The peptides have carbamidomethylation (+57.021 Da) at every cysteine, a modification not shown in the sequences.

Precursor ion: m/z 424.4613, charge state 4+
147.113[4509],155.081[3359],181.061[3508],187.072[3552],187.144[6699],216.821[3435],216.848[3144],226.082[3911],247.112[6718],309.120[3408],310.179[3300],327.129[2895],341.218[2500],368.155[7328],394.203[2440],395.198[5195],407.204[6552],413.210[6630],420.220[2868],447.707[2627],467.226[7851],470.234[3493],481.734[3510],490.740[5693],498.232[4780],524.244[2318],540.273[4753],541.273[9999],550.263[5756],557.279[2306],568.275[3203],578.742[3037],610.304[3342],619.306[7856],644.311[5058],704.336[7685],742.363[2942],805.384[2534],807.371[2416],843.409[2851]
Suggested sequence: ENTLGTVHTHSAHYK - very high
Molecular formula: C73H111N23O24
Monoisotopic mass: 1693.8172 Da
Explained intensity: 31%
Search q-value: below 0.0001
Residues whose order the peaks leave open: E1-L4, H10-H13
Fragment matches:
* 147.113 = y(1)
* 226.082 = b(2)-H2O
* 310.179 = y(2)
* 327.129 = b(3)-H2O
* 394.203 = y(10)+++
* 413.210 = y(11)+++
* 481.734 = y(8)-H2O++
* 490.740 = y(8)++
* 540.273 = y(9)++
* 610.304 = y(11)-H2O++
* 619.306 = y(11)++
* 742.363 = y(6)
* 843.409 = y(7)

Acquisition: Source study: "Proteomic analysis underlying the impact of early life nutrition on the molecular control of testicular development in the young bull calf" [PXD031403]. Sample species: Bos taurus. The sample: material: testes parenchyma. Protease used: trypsin. The peptide ions were fragmented by HCD; the mass spectrometer was Q Exactive.